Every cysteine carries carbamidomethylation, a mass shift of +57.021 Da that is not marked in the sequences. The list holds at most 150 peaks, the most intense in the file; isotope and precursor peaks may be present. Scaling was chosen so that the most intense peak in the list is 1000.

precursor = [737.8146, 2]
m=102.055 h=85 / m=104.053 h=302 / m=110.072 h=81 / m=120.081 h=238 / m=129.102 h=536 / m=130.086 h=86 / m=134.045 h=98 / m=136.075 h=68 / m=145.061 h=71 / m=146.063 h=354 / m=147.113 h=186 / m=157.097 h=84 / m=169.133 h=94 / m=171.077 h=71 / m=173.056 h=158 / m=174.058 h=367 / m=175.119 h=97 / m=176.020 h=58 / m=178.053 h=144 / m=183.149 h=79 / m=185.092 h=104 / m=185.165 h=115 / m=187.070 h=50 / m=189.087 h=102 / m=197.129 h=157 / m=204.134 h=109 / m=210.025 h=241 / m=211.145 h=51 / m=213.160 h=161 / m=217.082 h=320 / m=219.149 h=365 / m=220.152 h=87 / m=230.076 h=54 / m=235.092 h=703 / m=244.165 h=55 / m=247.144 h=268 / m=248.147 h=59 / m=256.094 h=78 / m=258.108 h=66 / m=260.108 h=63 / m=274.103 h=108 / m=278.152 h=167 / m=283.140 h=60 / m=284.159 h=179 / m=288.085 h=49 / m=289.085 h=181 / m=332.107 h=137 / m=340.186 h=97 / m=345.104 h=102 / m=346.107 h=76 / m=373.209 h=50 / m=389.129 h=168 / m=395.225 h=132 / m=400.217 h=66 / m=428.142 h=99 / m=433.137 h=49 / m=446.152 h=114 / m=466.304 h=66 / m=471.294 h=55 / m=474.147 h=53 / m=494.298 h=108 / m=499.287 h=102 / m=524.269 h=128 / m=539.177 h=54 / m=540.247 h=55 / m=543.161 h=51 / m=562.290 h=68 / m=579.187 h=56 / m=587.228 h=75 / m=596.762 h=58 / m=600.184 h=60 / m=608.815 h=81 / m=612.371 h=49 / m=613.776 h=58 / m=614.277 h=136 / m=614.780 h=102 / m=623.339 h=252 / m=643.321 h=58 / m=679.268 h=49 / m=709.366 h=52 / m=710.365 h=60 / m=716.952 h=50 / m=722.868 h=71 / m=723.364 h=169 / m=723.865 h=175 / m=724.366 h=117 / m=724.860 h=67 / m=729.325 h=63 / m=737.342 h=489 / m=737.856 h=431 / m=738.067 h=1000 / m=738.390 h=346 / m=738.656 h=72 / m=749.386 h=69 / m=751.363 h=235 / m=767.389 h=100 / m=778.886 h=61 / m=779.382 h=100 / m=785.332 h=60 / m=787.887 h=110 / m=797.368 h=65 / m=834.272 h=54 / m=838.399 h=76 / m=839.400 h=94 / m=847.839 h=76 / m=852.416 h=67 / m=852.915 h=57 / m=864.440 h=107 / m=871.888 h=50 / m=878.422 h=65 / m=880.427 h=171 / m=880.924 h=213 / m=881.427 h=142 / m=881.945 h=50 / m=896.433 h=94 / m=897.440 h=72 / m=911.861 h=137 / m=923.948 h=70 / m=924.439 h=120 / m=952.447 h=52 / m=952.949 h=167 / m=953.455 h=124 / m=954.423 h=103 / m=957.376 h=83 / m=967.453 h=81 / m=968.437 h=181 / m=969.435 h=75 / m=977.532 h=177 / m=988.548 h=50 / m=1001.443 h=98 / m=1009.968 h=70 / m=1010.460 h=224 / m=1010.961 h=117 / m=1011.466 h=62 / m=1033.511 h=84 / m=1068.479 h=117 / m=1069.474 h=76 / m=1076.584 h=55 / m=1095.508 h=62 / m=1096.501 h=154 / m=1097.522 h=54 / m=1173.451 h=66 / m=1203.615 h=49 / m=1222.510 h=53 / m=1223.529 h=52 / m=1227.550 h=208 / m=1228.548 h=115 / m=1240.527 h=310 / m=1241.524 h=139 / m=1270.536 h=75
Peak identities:
102.055 immonium E
134.045 y1+
169.133 a2+
197.129 b2+
217.082 y2-H2O+
230.076 GDG internal
235.092 y2+
256.094 EGS-H2O internal
274.103 EGS internal
284.159 b3+
332.107 y3-H2O+
340.186 PLE internal
345.104 GDGD internal
389.129 y4-H2O+
395.225 PSPL internal
466.304 a5+
494.298 b5+
524.269 PSPLE internal
579.187 y6+
623.339 b6+
749.386 b8-H2O+
767.389 b8+
834.272 y9-H2O+
878.422 b9-H2O+
896.433 b9+
897.440 b9+ iso1
1068.479 b11+
1069.474 b11+ iso1
1173.451 y12-H2O+
1222.510 b13-H2O+
1240.527 b13+
1241.524 b13+ iso1
Shortlist:
  VPSPLEGSEGDGDTD (firm, 99%)
PTMs: none | Chemical formula: C59H91N15O29 | Monoisotopic mass: 1473.6107 Da | Mass error: +2.7 ppm | From protein: Pseudouridylate synthase 1 homolog (PUS1, Q9Y606) | Position in protein: 413-427 | Organism: Homo sapiens | Precursor neutral mass: 1473.615 Da
Probably mixed in: VGDKVLLPEYGGTK, charge 2, m/z 738.41; its peaks: y1+ 147.113, b2+ 157.097, b4+ 400.217, b5+ 499.287, b6+ 612.371, y7+ 751.363, y8+ 864.440, y9+ 977.532

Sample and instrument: Species in the dataset: Homo sapiens and Mus musculus. The enzyme used for digestion was trypsin. Data were collected on Q Exactive.